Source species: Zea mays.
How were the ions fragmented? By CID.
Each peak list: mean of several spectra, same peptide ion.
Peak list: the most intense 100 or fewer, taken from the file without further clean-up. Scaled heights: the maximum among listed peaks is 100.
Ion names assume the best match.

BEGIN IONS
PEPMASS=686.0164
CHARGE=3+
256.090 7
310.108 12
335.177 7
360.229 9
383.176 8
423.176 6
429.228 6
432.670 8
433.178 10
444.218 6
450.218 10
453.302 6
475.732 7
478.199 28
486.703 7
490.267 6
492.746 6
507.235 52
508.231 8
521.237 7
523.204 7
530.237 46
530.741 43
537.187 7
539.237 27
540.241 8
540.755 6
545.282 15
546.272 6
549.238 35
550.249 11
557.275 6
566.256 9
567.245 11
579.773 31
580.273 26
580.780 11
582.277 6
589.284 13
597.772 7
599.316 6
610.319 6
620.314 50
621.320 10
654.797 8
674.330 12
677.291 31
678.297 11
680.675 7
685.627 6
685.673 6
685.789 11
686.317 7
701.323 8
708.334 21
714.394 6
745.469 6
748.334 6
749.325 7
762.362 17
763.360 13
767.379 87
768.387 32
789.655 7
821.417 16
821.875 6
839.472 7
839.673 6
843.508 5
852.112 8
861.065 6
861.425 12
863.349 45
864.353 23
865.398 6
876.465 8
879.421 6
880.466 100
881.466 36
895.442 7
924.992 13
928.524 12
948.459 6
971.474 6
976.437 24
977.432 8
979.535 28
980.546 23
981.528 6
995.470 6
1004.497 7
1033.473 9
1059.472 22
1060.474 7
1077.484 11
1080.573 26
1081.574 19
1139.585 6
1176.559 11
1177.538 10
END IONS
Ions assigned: y(3) +TSK (335.177), y(4) +D (450.218), y(5) +G (507.235), y(6) +L (620.314), y(7) +F (767.379), y(8) +L (880.466), y(9) +V (979.535), y(9)(2+) (490.267), y(10) +T (1080.573), b(3) +HN[+0.9840]G (310.108), b(5) +PA (478.199), b(6) +A (549.238), b(7) +Q (677.291), b(8) +A (748.334), b(9) +D (863.349), b(10) +L (976.437), b(11) +T (1077.484), b(11)(2+) (539.237), b(12) +V (1176.559), b(17)(2+) (861.425), y(4)-17 (433.178), b(9)-18(2+) (423.176), b(11)-18 (1059.472), b(11)-18(2+) (530.237), b(12)-18(2+) (579.773), a(6) (521.237), VLF internal (360.229), DLTV internal (429.228), y(5) M+1 (508.231), b(11)-18(2+) M+1 (530.741), b(6) M+1 (550.249), b(12)-18(2+) M+1 (580.273), b(12)-18(2+) M+2 (580.780), y(6) M+1 (621.320), b(7) M+1 (678.297), y(7) M+1 (768.387), b(9) M+1 (864.353), y(8) M+1 (881.466), b(10) M+1 (977.432), y(9) M+1 (980.546), b(11)-18 M+1 (1060.474), y(10) M+1 (1081.574)
Candidate: HN[+0.9840]GPAAQADLTVLFLGDTSK
Estimated probability: 0.99
Molecular formula: C90H142N24O31
Bonds covered: 14 of 19